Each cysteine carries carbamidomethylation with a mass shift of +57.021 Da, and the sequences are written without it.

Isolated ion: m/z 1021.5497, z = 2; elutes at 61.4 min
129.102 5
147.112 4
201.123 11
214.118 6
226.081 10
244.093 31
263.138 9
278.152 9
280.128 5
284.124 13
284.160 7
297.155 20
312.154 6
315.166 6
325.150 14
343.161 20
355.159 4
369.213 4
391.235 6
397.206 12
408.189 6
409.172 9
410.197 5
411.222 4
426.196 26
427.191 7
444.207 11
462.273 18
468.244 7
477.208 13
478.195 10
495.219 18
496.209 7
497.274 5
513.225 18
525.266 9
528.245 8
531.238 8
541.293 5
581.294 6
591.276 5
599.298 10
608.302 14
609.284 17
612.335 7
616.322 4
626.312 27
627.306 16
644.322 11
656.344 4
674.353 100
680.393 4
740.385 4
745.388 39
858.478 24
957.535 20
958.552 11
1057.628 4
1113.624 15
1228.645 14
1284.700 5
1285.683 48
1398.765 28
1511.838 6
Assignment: ENVTSIIGN[+0.9840]GVVLAPDALMK
Assignment confidence: confident
Elemental formula: C89H152N22O30S; Bond coverage: 16 of 19; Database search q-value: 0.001; Neutral mass: 2041.085 Da
Fragment matches: 147.112 y1, 278.152 y2, 391.235 y3, 462.273 y4, 674.353 y6, 745.388 y7, 858.478 y8, 957.535 y9, 1113.624 y11, 1228.645 y12, 1285.683 y13, 1398.765 y14, 1511.838 y15, 244.093 b2, 343.161 b3, 444.207 b4, 531.238 b5, 644.322 b6, 129.102 y1-H2O, 656.344 y6-H2O, 226.081 b2-H2O, 325.150 b3-H2O, 426.196 b4-H2O, 513.225 b5-H2O, 626.312 b6-H2O, 627.306 b6-NH3, 740.385 b7-NH3, 315.166 a3, 201.123 int. VT, 214.118 int. NV, 284.124 int. APD, 355.159 int. APDA, 397.206 int. LAPD, 528.245 int. PDALM

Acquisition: The proteins were cleaved with trypsin. Instrument = Q Exactive; fragmentation = HCD.